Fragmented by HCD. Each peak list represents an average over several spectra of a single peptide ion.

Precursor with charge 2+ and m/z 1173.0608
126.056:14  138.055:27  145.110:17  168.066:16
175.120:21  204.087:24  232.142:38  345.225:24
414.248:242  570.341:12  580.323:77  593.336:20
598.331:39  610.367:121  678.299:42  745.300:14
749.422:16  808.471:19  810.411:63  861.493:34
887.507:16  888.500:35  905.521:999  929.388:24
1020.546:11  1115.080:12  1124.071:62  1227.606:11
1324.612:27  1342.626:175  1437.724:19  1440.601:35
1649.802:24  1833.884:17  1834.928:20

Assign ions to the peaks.
* 145.110 = cleaved tag
* 175.120 = y1
* 232.142 = b1
* 345.225 = b2
* 414.248 = b3-H3PO4
* 593.336 = y5-NH3
* 598.331 = b5-H3PO4
* 610.367 = y5
* 678.299 = b5-H2O
* 808.471 = y7
* 810.411 = b7-H3PO4
* 887.507 = y8-H2O
* 888.500 = y8-NH3
* 905.521 = y8
* 1020.546 = y9
* 1124.071 = p-H3PO4^2+
* 1227.606 = b12-H3PO4
* 1342.626 = b13-H3PO4
* 1437.724 = y14
* 1440.601 = b13
* 1649.802 = y16
* 1833.884 = y18

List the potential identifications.
- (itraq4)-SLS(ph)PSPDSSTAADPPTPPQLR - high

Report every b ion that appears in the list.
b1, b2 and b13.

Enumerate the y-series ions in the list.
y1, y5, y7, y8, y9, y14, y16 and y18.

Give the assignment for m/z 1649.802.
The signal at m/z 1649.802 is annotated y16: the last 16 residues (PDSSTAADPPTPPQLR), charge 1+.